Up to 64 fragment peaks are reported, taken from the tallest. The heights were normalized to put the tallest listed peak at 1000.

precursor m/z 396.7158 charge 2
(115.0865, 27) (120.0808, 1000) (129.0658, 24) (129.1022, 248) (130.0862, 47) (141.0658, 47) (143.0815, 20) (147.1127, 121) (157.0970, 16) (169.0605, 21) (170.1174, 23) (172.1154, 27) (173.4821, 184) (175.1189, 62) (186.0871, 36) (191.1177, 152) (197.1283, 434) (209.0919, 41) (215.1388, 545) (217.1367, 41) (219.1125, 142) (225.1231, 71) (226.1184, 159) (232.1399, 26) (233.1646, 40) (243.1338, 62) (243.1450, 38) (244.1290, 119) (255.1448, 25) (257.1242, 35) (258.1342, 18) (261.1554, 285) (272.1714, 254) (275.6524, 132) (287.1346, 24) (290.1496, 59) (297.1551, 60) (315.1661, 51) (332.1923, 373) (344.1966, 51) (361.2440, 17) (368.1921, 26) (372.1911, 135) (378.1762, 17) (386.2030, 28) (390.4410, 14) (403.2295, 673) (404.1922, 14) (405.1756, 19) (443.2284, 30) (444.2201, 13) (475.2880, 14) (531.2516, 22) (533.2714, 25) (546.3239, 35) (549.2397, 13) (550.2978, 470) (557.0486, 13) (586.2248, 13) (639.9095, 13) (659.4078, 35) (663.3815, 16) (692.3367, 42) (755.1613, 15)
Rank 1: ELFAANK
Certainty: confident
Next best: none in contention
Calculated mass: 791.4178 Da | Mass error: -0.9 ppm | Cleavages seen: 6 of 6 | Precursor neutral mass: 791.417 Da | Order not fixed by the main ion series: none
Fragment ions: 115.0865 internal AA-CO, 120.0808 imm F, 129.1022 y1-H2O, 130.0862 y1-NH3, 143.0815 internal AA, 147.1127 y1, 186.0871 internal AN, 191.1177 internal FA-CO, 215.1388 a2, 219.1125 internal FA, 225.1231 b2-H2O, 243.1338 b2, 243.1450 y2-H2O, 244.1290 y2-NH3, 257.1242 internal AAN, 261.1554 y2, 275.6524 y5²⁺, 290.1496 internal FAA, 315.1661 y3-NH3, 332.1923 y3, 372.1911 b3-H2O, 386.2030 y4-NH3, 403.2295 y4, 404.1922 internal FAAN, 443.2284 b4-H2O, 533.2714 y5-NH3, 550.2978 y5, 663.3815 y6

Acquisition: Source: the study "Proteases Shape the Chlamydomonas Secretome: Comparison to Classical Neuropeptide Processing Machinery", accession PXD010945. Organism of origin: Chlamydomonas reinhardtii. Recorded for this sample: material: soluble secretome of mating gametes; extract: SDS-PAGE gel slice, tryptic digest. The protease used was trypsin. The measurements used Orbitrap Fusion as the mass spectrometer and HCD for fragmentation.